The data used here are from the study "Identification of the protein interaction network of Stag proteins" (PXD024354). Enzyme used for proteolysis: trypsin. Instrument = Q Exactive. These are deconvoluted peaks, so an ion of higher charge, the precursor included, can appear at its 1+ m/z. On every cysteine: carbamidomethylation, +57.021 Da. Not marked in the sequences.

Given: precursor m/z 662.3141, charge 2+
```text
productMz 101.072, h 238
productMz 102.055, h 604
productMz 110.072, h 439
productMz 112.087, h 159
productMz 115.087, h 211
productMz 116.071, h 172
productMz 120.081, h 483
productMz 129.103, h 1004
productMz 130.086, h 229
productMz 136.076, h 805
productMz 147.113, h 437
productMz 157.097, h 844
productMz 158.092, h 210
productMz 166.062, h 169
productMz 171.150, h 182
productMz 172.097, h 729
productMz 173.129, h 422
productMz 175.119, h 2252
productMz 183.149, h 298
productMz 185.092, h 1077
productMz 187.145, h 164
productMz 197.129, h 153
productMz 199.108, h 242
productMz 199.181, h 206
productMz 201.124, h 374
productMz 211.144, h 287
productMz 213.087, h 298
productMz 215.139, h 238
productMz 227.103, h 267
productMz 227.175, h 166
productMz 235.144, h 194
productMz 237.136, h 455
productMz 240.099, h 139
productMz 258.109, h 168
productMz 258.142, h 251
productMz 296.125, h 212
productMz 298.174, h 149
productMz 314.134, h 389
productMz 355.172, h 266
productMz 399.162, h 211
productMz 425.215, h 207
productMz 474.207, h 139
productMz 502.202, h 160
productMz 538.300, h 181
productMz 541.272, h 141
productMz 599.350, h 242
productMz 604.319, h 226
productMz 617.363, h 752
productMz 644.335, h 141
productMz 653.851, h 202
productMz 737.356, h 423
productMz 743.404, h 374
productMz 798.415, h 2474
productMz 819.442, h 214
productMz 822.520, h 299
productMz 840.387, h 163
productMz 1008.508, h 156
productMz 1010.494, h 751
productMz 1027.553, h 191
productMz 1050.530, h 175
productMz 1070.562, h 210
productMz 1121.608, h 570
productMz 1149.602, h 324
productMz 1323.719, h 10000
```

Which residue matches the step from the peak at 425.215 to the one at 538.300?
The residue mass of leucine or isoleucine (L/I) is 113.084, which matches the gap of 113.085.

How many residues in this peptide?
Length: 11 residues.

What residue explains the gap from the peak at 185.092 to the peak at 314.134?
It works out to 129.042, which fits glutamate (E) (residue mass 129.043).

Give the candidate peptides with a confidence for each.
SPEPDPYLSYR [firm, 99%]

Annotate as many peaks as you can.
798.415 [y6] | 175.119 [y1] | 185.092 [b2] | 157.097 [a2] | 136.076 [imm. Y] | 1010.494 [y8] | 102.055 [imm. E] | 314.134 [b3] | 296.125 [b3-H2O] | 158.092 [y1-NH3] | 425.215 [y3] | 538.300 [y4] | 112.087 [imm. R-NH3]

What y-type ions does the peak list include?
y1, y3, y4, y6 and y8.

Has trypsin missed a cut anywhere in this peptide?
Missed cleavages: none.